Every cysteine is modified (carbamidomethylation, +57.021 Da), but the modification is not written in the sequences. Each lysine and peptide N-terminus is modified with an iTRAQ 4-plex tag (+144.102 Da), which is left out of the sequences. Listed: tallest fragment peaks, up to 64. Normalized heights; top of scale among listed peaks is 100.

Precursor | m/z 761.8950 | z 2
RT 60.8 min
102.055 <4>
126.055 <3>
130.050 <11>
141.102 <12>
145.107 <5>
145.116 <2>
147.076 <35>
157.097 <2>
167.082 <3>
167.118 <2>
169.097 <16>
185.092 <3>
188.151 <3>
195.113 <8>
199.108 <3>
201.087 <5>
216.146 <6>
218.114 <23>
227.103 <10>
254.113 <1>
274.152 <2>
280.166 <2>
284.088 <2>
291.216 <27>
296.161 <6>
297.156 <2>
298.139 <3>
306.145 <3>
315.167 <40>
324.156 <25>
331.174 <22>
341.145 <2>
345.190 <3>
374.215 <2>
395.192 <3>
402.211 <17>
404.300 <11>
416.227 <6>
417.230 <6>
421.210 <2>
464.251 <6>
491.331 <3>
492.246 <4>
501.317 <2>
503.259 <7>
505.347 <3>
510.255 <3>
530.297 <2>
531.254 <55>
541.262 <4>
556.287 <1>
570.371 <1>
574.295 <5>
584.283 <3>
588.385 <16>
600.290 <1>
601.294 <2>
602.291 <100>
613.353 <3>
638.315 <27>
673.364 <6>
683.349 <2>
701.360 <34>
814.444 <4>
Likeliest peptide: ADAEAVLAPPEPAQ
Certainty: 99%
Could also be: nothing close
Mods: only the fixed ones
Calculated monoisotopic mass: 1521.7797 Da
Mass error: -2.8 ppm
Bonds covered: 12 of 13
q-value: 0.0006
From protein: Immunity-related GTPase family Q protein (IRGQ, Q8WZA9)
Location: 610-623
Protein's organism: Homo sapiens
Measured neutral mass: 1521.775 Da
Assignments: 102.055 (imm E); 130.050 (y1-NH3); 141.102 (int. AP-CO); 147.076 (y1); 167.118 (int. PP-CO); 169.097 (int. AP); 188.151 (a1); 195.113 (int. PP); 199.108 (int. PE-CO); 201.087 (y2-NH3); 216.146 (b1); 218.114 (y2); 227.103 (int. PE); 297.156 (y3-H2O); 298.139 (y3-NH3); 306.145 (int. PPE-H2O); 315.167 (y3); 324.156 (int. PPE); 331.174 (b2); 374.215 (a3); 395.192 (int. APPE); 402.211 (b3); 421.210 (int. PPEP); 492.246 (int. PPEPA); 503.259 (a4); 531.254 (b4); 541.262 (y5); 574.295 (a5); 584.283 (b5-H2O); 602.291 (b5); 638.315 (y6); 673.364 (a6); 683.349 (b6-H2O); 701.360 (b6); 814.444 (b7)

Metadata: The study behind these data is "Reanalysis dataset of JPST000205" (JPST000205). Sample origin: Homo sapiens. Quantitative proteomics comparing a metastatic clone of the colorectal cancer cell line HCT116 with its non-metastatic parent clone. Samples were iTRAQ 4-plex labelled (metastatic: 116/117. Sample details: strain: HCT116; material: cells; health: colorectal cancer; itraq mix: metastatic clone (116, 117) vs non-metastatic parent clone (114, 115). Cleavage enzyme: trypsin. Instrument | LTQ Orbitrap Velos.